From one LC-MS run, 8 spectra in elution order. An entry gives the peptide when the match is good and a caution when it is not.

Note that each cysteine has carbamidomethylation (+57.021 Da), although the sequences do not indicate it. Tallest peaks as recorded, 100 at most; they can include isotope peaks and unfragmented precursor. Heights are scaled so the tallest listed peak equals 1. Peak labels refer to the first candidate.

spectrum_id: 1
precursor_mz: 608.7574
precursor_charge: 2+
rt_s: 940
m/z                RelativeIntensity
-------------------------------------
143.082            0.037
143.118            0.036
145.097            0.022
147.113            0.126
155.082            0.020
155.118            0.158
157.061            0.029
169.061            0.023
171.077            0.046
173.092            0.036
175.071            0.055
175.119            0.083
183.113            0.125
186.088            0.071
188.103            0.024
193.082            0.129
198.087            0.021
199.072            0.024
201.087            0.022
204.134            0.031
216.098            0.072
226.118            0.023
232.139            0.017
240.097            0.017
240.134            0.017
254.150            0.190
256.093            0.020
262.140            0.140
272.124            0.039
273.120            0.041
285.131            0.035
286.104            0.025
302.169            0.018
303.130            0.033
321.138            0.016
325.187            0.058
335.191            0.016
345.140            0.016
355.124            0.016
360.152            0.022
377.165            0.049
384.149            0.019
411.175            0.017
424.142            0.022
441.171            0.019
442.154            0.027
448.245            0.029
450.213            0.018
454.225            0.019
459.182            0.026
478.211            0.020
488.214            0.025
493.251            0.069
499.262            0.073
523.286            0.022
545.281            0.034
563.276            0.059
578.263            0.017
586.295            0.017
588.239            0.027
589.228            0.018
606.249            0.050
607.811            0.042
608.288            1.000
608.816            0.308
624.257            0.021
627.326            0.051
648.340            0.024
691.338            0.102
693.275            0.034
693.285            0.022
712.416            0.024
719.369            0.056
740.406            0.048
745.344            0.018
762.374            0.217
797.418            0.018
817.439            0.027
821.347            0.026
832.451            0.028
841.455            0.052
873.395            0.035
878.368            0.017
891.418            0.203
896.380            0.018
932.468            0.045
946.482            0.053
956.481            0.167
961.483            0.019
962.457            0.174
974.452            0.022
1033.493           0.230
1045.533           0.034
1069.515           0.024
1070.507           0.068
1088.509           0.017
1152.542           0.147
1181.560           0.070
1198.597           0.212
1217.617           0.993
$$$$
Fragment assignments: y2 +SS 193.082 | y3 +Q 321.138 | b2 +QS 216.098 | b3 +S 303.130 | b6 +SSF 624.257 | b9 +SQG 896.380 | y2-18 175.071 | y4-18 360.152 | y5-18 488.214 | b2-18 198.087 | b2-17 199.072 | b3-17 286.104 | b5-18 459.182 | b6-18 606.249 | b7-18 693.285 | b8-18 821.347 | b9-18 878.368 | a2 188.103
Assignment: QSSSSFSQGQSS (prob. 85%)
Order not shown by the fragments: Q1-S2, S4-F6, S7-G9

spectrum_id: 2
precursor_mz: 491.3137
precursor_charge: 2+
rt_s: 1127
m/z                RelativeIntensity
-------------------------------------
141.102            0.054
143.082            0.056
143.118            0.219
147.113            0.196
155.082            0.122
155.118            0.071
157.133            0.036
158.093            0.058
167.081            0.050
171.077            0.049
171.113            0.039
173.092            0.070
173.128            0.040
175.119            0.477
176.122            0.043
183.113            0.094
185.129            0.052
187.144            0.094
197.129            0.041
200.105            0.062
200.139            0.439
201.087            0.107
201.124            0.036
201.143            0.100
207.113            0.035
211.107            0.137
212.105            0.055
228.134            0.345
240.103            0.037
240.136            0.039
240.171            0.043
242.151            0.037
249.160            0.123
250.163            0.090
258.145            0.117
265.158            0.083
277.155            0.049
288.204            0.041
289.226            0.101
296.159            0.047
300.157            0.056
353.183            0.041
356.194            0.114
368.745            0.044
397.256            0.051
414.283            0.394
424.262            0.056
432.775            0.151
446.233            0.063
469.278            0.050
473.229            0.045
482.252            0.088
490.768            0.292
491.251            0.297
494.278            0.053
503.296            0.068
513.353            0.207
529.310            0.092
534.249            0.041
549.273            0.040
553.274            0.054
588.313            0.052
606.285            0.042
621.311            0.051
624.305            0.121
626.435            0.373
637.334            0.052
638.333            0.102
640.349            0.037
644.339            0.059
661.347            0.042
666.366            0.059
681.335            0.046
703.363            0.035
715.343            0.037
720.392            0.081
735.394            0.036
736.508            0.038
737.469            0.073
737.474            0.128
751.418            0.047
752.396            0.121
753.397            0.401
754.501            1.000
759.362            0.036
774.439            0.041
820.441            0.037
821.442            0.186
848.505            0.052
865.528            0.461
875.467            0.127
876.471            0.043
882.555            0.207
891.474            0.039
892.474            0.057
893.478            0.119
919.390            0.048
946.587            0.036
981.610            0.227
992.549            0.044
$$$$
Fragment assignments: y1 +R 175.119 | y3 +PK[Methyl] 414.283 | y4 +V 513.353 | y5 +L 626.435 | y6 +Q 754.501 | y7 +Q 882.555 | b2 +VQ 228.134 | b3 +Q 356.194 | b4 +L 469.278 | y1-17 158.093 | y3-17 397.256 | y6-17 737.469 | y7-17 865.528 | b2-17 211.107 | a2 200.139 | internal-VP 197.129 | internal-PK[Methyl] 240.171 | internal-QL 242.151 | y1 isotope 176.122 | a2 isotope 201.143
Assignment: VQQLVPK[Methyl]R (prob. 90%)
Order not shown by the fragments: P6-K7

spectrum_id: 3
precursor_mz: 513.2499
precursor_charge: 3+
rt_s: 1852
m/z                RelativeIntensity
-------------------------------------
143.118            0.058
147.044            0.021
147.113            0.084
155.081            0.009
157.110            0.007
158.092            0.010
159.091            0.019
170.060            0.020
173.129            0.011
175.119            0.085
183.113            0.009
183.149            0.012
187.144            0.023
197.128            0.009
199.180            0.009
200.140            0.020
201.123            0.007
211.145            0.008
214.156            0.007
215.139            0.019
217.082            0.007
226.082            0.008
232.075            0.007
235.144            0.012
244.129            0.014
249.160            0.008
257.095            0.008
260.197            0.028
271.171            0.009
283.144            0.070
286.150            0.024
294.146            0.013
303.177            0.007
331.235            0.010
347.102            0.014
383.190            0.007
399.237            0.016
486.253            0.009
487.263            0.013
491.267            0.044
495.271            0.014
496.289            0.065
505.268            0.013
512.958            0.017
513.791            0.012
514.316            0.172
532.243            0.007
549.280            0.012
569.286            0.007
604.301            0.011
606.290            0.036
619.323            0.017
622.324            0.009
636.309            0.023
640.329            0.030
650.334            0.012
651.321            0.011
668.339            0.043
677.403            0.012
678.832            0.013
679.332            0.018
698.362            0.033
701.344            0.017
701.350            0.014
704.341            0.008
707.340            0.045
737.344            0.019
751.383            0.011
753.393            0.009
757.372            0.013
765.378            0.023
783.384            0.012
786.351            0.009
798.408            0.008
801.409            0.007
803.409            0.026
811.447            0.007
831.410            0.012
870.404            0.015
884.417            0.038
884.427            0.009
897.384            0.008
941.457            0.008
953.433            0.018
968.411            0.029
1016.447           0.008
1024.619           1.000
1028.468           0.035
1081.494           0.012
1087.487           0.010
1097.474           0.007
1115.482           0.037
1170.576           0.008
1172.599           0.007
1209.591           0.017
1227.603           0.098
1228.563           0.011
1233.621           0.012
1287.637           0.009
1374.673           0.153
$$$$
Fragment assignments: y1 +K 147.113 | y2 +I 260.197 | y3 +A 331.235 | y4 +C 491.267 | y5 +D 606.290 | y6 +T 707.340 | y7 +Y 870.404 | y9 +GT 1028.468 | y10 +K[Methyl] 1170.576 | y11 +G 1227.603 | y12 +F 1374.673 | b6 668.339 | b7 +Y 831.410 | y8-18 953.433 | y11-18 1209.591 | y12-18^2+ 678.832 | y12-17^2+ 679.332 | b5-18 549.280 | b6-18 650.334 | b6-17 651.321 | a2 283.144 | a7 803.409 | internal-DCA 347.102
Assignment: YFGK[Methyl]GTYTDCAIK (prob. 85%)
Order not shown by the fragments: G5-T6

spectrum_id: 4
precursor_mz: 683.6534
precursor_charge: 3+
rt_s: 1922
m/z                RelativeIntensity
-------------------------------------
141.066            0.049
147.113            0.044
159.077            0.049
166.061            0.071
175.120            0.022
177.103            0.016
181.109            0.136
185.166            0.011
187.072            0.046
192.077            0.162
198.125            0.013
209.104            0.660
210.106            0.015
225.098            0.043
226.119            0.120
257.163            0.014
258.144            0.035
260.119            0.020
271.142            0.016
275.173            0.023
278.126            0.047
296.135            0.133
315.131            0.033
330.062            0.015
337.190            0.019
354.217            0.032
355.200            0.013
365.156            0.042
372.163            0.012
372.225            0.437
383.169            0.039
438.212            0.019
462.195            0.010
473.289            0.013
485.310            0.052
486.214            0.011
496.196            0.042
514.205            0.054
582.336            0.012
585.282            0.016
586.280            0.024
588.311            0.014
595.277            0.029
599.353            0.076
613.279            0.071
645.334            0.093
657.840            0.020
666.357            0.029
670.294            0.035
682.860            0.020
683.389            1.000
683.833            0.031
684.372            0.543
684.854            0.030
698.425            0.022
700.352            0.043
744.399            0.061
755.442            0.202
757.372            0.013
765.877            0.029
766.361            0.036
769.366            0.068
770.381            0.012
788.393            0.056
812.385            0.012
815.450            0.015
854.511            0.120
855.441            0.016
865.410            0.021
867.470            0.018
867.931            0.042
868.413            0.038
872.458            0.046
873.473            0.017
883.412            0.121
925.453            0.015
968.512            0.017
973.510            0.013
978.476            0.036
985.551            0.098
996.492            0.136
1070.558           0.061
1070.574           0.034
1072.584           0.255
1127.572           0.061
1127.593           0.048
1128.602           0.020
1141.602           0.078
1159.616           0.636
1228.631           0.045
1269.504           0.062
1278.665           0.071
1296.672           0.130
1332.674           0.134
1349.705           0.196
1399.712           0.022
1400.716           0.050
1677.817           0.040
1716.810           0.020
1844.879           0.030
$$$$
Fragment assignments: y1 +K 147.113 | y4 +RGP[Oxidation] 473.289 | y5 +D 588.311 | y6 +G 645.334 | y7 +V 744.399 | y8 +A 815.450 | y9 +G 872.458 | y10 +T 973.510 | y11 +P 1070.558 | y12 +G 1127.572 | y13 +T 1228.631 | y15 +GN 1399.712 | y15^2+ 700.352 | y16^2+ +M 765.877 | y17 +F 1677.817 | y18^2+ +G 867.931 | b2 +GE 187.072 | b3 +Q 315.131 | y9-17 855.441 | y16-17^2+ 757.372 | y18-18 1716.810 | y19-18 1844.879 | a2 159.077
Assignment: GEQGFMGNTGPTGAVGDRGP[Oxidation]K (prob. 40%)

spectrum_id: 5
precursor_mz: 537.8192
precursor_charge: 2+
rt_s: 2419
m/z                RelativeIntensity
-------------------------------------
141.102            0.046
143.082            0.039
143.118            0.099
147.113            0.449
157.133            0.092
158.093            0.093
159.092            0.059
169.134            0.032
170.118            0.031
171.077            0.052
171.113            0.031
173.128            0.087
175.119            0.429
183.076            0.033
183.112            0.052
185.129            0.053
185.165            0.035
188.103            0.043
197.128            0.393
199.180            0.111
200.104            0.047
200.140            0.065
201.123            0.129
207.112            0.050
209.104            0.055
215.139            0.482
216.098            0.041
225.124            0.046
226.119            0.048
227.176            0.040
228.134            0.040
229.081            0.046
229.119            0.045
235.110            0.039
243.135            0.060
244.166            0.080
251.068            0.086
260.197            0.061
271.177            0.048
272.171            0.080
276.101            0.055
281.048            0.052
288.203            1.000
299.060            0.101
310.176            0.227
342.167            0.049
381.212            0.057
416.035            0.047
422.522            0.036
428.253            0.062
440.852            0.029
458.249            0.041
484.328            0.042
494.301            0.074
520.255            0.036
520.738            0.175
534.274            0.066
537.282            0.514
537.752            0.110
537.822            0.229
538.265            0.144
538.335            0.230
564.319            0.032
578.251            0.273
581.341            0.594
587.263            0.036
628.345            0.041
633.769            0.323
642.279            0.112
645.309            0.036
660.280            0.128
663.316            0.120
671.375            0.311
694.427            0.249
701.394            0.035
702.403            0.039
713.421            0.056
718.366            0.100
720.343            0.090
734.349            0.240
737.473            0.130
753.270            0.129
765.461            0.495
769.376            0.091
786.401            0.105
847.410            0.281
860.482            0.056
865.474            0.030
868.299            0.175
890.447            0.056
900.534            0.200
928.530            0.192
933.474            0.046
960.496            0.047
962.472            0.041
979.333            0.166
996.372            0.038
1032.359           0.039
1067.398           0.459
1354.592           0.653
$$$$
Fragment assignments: y1 +K 147.113 | y2 +Y 310.176 | y3 +A 381.212 | y4 +I 494.301 | b5 581.341 | b6 +I 694.427 | b7 +A 765.461 | b8 +Y 928.530 | b5-17 564.319 | a8 900.534 | parent^2+ 537.822
Assignment: RLPVDIAYK (prob. 98%)
Order not shown by the fragments: R1-D5

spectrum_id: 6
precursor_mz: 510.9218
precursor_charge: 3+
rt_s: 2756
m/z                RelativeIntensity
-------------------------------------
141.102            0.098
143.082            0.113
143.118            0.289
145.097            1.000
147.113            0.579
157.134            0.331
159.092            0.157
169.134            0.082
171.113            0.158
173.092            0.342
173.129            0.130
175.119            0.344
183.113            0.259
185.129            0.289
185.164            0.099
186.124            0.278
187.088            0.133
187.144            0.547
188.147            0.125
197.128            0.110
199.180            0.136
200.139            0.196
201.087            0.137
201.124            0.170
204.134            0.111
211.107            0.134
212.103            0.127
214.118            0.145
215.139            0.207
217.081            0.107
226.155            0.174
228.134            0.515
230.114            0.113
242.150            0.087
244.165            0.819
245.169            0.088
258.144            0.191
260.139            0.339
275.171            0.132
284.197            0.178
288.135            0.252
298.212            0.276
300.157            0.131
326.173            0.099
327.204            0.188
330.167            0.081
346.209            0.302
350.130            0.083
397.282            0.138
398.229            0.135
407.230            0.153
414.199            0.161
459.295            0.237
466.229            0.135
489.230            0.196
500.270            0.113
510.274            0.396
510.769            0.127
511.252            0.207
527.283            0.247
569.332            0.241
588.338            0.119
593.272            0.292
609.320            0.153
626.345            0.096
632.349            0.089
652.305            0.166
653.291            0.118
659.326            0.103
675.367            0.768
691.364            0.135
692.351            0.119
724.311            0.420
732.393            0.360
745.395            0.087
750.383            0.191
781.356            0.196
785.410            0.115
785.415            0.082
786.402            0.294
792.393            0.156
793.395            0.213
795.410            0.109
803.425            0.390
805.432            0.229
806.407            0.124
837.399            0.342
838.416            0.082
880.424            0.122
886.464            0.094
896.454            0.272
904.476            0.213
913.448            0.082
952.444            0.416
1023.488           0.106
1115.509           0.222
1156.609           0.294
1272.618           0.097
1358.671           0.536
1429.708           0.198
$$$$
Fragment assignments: y1 +K 147.113 | y2 +P 244.165 | y3 +Y 407.230 | y5 +MD 653.291 | y6 +K[Methyl] 795.410 | y7 +T 896.454 | y9 +FI 1156.609 | y11 +SD 1358.671 | y12 +A 1429.708 | b2 +TA 173.092 | y2-18 226.155 | a2 145.097 | y2 isotope 245.169
Assignment: TASDFITK[Methyl]MDYPK (prob. 90%)
Order not shown by the fragments: S3-D4, F5-I6, M9-D10

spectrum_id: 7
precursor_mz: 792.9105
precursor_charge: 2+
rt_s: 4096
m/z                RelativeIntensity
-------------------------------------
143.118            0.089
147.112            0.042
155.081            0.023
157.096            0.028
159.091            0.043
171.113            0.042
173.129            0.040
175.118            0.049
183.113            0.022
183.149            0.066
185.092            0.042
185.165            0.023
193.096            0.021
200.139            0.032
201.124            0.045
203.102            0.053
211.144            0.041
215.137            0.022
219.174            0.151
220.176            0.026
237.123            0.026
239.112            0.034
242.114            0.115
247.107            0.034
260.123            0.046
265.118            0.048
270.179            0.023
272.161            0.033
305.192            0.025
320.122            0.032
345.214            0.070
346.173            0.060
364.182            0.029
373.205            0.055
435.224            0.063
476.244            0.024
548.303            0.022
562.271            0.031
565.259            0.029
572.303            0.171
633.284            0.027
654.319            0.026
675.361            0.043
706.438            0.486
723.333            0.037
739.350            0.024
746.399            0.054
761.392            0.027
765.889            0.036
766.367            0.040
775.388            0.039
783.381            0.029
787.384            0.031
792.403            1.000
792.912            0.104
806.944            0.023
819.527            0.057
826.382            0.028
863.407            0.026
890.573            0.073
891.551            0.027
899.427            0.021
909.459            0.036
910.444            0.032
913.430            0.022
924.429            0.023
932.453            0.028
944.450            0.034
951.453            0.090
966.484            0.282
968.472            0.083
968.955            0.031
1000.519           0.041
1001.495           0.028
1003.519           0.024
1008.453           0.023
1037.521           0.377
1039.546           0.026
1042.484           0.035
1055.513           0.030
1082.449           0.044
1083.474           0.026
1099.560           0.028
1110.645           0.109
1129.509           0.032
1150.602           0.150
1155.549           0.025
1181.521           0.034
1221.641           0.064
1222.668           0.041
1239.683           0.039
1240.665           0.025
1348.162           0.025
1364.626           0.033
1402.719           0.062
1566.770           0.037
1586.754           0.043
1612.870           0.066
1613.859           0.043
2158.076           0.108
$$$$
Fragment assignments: y1 +R 175.118 | y5 562.271 | y6 +L 675.361 | y7 +A 746.399 | y8 +Y 909.459 | y9 +G 966.484 | y10 +A 1037.521 | y11 +I 1150.602 | y12 +A 1221.641 | b2 +YT 265.118 | b3 +V 364.182 | b4 +A 435.224 | b5 +I 548.303 | b2-18 247.107 | b3-18 346.173 | a2 237.123 | parent^2+ 792.912 | internal-TVA 272.161
Assignment: YTVAIAGYALAQMGR (prob. 99%)
Order not shown by the fragments: Y1-T2, A11-G14

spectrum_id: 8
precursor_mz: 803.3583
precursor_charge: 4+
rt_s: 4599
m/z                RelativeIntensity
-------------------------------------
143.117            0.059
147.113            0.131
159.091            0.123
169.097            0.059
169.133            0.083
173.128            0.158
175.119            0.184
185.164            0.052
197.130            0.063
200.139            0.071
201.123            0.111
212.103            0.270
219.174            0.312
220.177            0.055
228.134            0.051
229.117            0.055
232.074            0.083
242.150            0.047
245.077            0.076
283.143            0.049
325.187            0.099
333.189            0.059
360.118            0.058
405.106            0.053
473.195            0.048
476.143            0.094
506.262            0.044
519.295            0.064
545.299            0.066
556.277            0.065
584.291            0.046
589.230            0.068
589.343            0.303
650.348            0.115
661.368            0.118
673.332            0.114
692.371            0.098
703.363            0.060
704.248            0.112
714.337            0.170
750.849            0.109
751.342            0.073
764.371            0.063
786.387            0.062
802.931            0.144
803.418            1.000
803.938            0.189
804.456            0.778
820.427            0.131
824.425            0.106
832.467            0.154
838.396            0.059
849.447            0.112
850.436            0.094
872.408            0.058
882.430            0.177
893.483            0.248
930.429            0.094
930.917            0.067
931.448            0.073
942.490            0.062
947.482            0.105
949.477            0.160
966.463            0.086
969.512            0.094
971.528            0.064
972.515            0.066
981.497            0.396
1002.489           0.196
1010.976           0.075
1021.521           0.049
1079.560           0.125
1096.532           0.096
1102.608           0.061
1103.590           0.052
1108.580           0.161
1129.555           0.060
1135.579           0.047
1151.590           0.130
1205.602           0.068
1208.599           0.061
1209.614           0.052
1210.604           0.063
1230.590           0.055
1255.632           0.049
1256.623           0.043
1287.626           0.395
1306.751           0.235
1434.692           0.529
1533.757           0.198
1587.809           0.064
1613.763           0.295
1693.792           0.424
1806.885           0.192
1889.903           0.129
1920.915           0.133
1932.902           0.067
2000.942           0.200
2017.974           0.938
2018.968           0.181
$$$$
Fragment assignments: y1 +R 175.119 | y7 832.467 | y9 +CH 1129.555 | y10 +T 1230.590 | y11 +G 1287.626 | y12 +F 1434.692 | y13 +V 1533.757 | y14 +C 1693.792 | y15 +I 1806.885 | y16 +N 1920.915 | y17 +P 2017.974 | y17^3+ 673.332 | b2 +AC 232.074 | b4 +ED 476.143 | b5 +I 589.230 | b6 +D 704.248 | y14-18^2+ 838.396 | y17-17 2000.942 | internal-LPN 325.187 | internal-CED 405.106 | y17 isotope 2018.968
Assignment: ACEDIDECSLPNICVFGTCHNLP[Oxidation]GLFR (prob. 60%); or ACEDIDECSLPNICVFGTCH[Oxidation]NLPGLFR (prob. 5%)

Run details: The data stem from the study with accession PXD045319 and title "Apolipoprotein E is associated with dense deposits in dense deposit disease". The sample was taken from Homo sapiens. FFPE kidney sections; glomeruli laser-microdissected, heat-extracted in Tris/zwittergent, reduced (TCEP), alkylated, trypsin/LysC digested; nanoLC C18 80-min gradient, DDA on Orbitrap Exploris 480 or Q Exactive HF. Protease for the digest: trypsin.